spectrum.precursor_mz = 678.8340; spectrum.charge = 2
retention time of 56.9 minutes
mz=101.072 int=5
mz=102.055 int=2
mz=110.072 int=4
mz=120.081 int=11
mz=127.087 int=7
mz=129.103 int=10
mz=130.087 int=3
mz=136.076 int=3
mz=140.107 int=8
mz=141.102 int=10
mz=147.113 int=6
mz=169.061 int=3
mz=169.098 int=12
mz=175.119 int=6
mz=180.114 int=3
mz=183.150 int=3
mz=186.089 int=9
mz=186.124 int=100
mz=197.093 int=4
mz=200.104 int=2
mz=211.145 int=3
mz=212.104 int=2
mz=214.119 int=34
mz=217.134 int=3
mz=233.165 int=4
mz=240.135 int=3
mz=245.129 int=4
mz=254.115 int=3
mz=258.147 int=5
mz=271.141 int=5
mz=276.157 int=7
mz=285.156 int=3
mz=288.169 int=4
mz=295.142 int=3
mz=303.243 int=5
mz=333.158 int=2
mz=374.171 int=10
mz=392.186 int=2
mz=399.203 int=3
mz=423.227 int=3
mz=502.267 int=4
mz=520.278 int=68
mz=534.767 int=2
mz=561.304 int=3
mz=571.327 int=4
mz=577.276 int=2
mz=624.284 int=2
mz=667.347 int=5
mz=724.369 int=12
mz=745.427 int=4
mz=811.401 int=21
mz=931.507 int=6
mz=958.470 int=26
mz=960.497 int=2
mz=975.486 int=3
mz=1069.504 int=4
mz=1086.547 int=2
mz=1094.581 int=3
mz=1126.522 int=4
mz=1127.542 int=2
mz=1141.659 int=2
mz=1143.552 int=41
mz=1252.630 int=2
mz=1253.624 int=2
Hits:
1) NVGQFSGFPFEK | very strong
Modified residues: none | Monoisotopic mass: 1355.6510 Da | Backbone bonds with an ion: 10 of 11 | Source protein: Protein DEK (DEK, P35659) | Residues: 126-137 | Measured neutral mass: 1355.653 Da
Fragment annotation:
mz=101.072 int=5 "imm. Q"
mz=102.055 int=2 "imm. E"
mz=110.072 int=4 "none"
mz=120.081 int=11 "imm. F"
mz=127.087 int=7 "none"
mz=129.103 int=10 "y1-H2O"
mz=130.087 int=3 "y1-NH3"
mz=136.076 int=3 "none"
mz=140.107 int=8 "none"
mz=141.102 int=10 "none"
mz=147.113 int=6 "y1"
mz=169.061 int=3 "none"
mz=169.098 int=12 "none"
mz=175.119 int=6 "none"
mz=180.114 int=3 "none"
mz=183.150 int=3 "none"
mz=186.089 int=9 "int(GQ)"
mz=186.124 int=100 "a2"
mz=197.093 int=4 "b2-NH3"
mz=200.104 int=2 "none"
mz=211.145 int=3 "none"
mz=212.104 int=2 "none"
mz=214.119 int=34 "b2"
mz=217.134 int=3 "int(FP-CO)"
mz=233.165 int=4 "none"
mz=240.135 int=3 "none"
mz=245.129 int=4 "int(FP)"
mz=254.115 int=3 "b3-NH3"
mz=258.147 int=5 "y2-H2O"
mz=271.141 int=5 "b3"
mz=276.157 int=7 "y2"
mz=285.156 int=3 "int(VGQ)"
mz=288.169 int=4 "none"
mz=295.142 int=3 "none"
mz=303.243 int=5 "none"
mz=333.158 int=2 "int(GQF)"
mz=374.171 int=10 "int(PFE)"
mz=392.186 int=2 "none"
mz=399.203 int=3 "b4"
mz=423.227 int=3 "y3"
mz=502.267 int=4 "y4-H2O"
mz=520.278 int=68 "y4"
mz=534.767 int=2 "y9-H2O++"
mz=561.304 int=3 "none"
mz=571.327 int=4 "none"
mz=577.276 int=2 "none"
mz=624.284 int=2 "none"
mz=667.347 int=5 "y5"
mz=724.369 int=12 "y6"
mz=745.427 int=4 "none"
mz=811.401 int=21 "y7"
mz=931.507 int=6 "none"
mz=958.470 int=26 "y8"
mz=960.497 int=2 "none"
mz=975.486 int=3 "none"
mz=1069.504 int=4 "y9-NH3"
mz=1086.547 int=2 "none"
mz=1094.581 int=3 "none"
mz=1126.522 int=4 "y10-NH3"
mz=1127.542 int=2 "none"
mz=1141.659 int=2 "none"
mz=1143.552 int=41 "y10"
mz=1252.630 int=2 "none"
mz=1253.624 int=2 "none"

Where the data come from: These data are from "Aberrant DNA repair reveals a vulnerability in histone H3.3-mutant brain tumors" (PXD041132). Species sampled: Homo sapiens. Total extracts run on SDS-PAGE; histone and SNAP-H3.3 bands excised, propionylated, trypsin digested, C8 StageTip cleaned; C18 nanoLC 50-min gradient, Q Exactive HF DDA top10. Experimental condition: strain: U2OS; material: cells (histone gel bands from total extract). The protein sample was treated with trypsin for digestion. MS/MS on Q Exactive HF, fragmentation by HCD.